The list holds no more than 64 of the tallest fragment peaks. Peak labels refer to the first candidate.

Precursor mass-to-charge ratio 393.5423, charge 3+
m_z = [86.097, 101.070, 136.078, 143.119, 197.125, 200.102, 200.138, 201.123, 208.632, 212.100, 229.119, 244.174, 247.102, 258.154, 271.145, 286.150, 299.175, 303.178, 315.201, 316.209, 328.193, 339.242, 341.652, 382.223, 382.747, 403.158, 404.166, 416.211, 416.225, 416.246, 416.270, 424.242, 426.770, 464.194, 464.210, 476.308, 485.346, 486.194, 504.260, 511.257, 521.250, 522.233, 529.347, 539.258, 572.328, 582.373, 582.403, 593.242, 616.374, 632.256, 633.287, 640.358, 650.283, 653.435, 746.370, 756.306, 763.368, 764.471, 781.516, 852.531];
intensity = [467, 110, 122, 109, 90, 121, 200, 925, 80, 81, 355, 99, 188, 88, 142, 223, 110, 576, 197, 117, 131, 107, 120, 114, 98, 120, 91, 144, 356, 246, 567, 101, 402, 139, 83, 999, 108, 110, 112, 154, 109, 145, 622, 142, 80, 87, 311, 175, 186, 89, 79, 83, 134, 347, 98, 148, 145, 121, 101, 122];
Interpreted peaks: 529.347 y4 | 303.178 y2 | 416.270 y3 | 86.097 imm. L/I | 286.150 y2-NH3 | 763.368 b6 | 650.283 b5 | 136.078 imm. Y | 403.158 b3-H2O | 208.632 y3²⁺
Top candidate: EYQTQLIQR (confidence 80%)
Precursor neutral mass: 1177.605 Da

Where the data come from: The sample was obtained from Homo sapiens. The sample: strain: 201B7 induced pluripotent stem cell line (passage 32); material: cell lysate tryptic digest. Proteolytic enzyme: trypsin. Which instrument? TripleTOF 5600.